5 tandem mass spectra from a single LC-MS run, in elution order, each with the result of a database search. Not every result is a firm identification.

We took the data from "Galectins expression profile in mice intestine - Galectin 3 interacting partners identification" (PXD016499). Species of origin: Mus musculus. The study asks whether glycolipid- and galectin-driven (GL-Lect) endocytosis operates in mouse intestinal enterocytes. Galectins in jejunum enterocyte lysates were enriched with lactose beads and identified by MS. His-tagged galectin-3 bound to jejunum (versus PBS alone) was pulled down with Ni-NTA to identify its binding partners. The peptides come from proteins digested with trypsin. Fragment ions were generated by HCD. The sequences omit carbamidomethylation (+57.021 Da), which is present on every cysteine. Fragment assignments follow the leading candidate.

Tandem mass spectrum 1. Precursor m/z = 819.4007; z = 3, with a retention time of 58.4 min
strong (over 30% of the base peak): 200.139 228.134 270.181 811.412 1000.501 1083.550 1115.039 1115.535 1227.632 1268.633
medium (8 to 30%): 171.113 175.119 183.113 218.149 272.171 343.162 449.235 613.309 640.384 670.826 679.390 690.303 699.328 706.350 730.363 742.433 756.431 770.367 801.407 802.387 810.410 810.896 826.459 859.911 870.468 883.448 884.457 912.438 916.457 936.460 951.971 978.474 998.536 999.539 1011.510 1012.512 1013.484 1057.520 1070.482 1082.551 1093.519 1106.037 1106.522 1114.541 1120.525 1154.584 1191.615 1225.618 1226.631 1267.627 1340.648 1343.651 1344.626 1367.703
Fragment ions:
218.15  y2 +AK
859.91  y15++
916.46  y16++ +I
951.97  y17++ +A
1000.50  y18++ +P
1057.52  y19++ +N
1115.04  y20++ +D
228.13  b2 +NI
343.16  b3 +D
1070.48  b19++
1106.04  y20-H2O++
1106.52  y20-NH3++
200.14  a2
270.18  internal VVA
1115.54  y20++ isotope
Peptide call: NIDNPAIADIYTEHAHQVVVAK and a calcium ion in place of two protons (+37.947 Da), position not fixed by the fragments (40%)

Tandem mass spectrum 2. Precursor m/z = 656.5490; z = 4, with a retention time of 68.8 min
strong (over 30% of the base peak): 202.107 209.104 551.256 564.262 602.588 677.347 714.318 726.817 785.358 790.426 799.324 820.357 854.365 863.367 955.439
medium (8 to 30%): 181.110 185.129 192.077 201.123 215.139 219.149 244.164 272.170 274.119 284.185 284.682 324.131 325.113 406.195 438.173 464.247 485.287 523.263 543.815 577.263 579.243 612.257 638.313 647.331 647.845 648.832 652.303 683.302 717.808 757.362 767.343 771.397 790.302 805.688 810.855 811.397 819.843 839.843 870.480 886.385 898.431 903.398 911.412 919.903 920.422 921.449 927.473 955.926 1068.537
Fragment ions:
406.20  y4
564.26  y6 +SA
677.35  y7 +L
790.43  y8 +L
927.47  y9 +H
464.25  y9++
683.30  y13++
726.82  y14++ +S
819.84  y15++ +W
863.37  y16++ +S
919.90  y17++ +I
955.44  y18++ +A
767.34  y22+++
805.69  y23+++ +D
209.10  b2 +AH
324.13  b3 +D
438.17  b5 +GG
551.26  b6 +I
714.32  b7 +Y
785.36  b8 +A
898.43  b9 +I
274.12  y6-NH3++
717.81  y14-H2O++
810.86  y15-H2O++
854.37  y16-H2O++
911.41  y17-NH3++
839.84  b16-H2O++
181.11  a2
523.26  a6
757.36  a8
652.30  precursor-NH3++++
185.13  internal AI
201.12  internal IS
Peptide call: AHDGGIYAISWSPDSTHLLSASGDK, carrying a calcium ion in place of two protons (+37.947 Da) at an undetermined site (90%)
Protein: WD repeat-containing protein 1 (Wdr1, O88342)

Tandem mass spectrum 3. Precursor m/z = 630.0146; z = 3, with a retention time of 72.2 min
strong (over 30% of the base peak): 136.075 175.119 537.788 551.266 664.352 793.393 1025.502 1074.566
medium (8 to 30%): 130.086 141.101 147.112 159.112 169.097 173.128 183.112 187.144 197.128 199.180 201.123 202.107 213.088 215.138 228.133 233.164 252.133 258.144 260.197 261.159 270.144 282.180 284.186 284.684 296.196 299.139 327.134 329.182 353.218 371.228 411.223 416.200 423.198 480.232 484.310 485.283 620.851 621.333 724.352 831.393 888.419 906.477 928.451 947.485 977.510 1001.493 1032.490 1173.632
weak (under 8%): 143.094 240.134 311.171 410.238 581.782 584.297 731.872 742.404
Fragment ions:
175.12  y1 +R
480.23  y4 +N[Ammonia-loss]AH
551.27  y5 +A
664.35  y6 +I
793.39  y7 +E
906.48  y8 +L
977.51  y9 +A
1074.57  y10 +P
537.79  y10++
1173.63  y11 +V
201.12  b2 +IS
742.40  y14-H2O++
183.11  b2-H2O
270.14  b3-H2O
584.30  b6-H2O
173.13  a2
282.18  internal PAL
311.17  internal QSI-H2O
329.18  internal QSI
411.22  internal PALE
Peptide call: ISSVQSIVPALEIAN[Ammonia-loss]AHR (70%)

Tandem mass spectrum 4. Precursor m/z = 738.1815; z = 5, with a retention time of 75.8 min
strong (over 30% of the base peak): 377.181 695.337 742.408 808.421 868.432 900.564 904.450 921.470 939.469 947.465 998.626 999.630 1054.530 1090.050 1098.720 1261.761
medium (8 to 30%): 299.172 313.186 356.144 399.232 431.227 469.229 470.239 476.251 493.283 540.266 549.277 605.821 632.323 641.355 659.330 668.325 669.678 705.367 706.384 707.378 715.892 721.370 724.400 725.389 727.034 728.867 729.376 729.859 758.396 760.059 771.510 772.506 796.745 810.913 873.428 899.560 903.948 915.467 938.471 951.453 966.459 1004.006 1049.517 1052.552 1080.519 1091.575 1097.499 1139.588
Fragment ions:
493.28  y4
695.34  y6 +SD
808.42  y7 +I
810.91  y15++
868.43  y16++ +N[Deamidated]
903.95  y17++ +A
947.47  y18++ +S
1004.01  y19++ +I
669.68  y19+++
1054.53  y20++ +T
1090.05  y21++ +A
727.03  y21+++
1139.59  y22++ +V
760.06  y22+++
641.36  b6
742.41  b7 +T
549.28  b10++ +PEE
605.82  b11++ +I
705.37  b13++ +AQ
476.25  y4-NH3
715.89  y13-H2O++
915.47  y18-CH4SO++
938.47  y18-H2O++
724.40  b7-H2O
725.39  b7-NH3
1080.52  b10-NH3
540.27  b10-H2O++
299.17  internal AQV
313.19  internal SKP
356.14  internal PEE
469.23  internal PEEI
668.33  internal PEEIAQ
904.45  y17++ isotope
Peptide call: QSKPVTTPEEIAQVATISAN[Deamidated]GDKDIGNIISDAM[Oxidation]KK (85%)
Elemental formula: C156H264N42O58S; Matched intensity: 52%; Protein: 60 kDa heat shock protein, mitochondrial (Hspd1, P63038)

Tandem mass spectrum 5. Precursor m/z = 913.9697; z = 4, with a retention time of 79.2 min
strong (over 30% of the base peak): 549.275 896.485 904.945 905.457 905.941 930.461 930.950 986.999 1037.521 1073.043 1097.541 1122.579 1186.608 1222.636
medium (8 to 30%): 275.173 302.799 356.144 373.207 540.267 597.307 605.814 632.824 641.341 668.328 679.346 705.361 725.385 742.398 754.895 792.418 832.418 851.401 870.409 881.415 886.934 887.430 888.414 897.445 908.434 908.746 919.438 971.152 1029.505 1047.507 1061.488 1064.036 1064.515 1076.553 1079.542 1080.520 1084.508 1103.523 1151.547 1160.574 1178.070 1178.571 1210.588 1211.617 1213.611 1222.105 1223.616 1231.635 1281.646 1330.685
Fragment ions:
679.35  y6
792.42  y7 +I
1076.55  y10 +GNI
886.93  y17++
930.46  y18++ +S
987.00  y19++ +I
1037.52  y20++ +T
1073.04  y21++ +A
1122.58  y22++ +V
1186.61  y23++ +Q
1222.11  y24++ +A
971.15  y28+++
742.40  b7
1097.54  b10 +PEE
549.28  b10++
605.81  b11++ +I
1281.65  b12 +A
641.34  b12++
705.36  b13++ +Q
754.90  b14++ +V
1064.04  y21-H2O++
1064.52  y21-NH3++
1178.07  y23-NH3++
1213.61  y24-NH3++
725.39  b7-NH3
1079.54  b10-H2O
1080.52  b10-NH3
540.27  b10-H2O++
597.31  b11-NH3++
632.82  b12-NH3++
832.42  b16-NH3++
1223.62  b24-H2O++
356.14  internal PEE
373.21  internal ATIS
887.43  y17++ isotope
1178.57  y23-NH3++ isotope
Peptide call: QSKPVTTPEEIAQVATISAN[Ammonia-loss]GDKDIGNIISDAMKK (30%) / QSKPVTTPEEIAQVATISANGDKDIGN[Ammonia-loss]IISDAMKK (5%)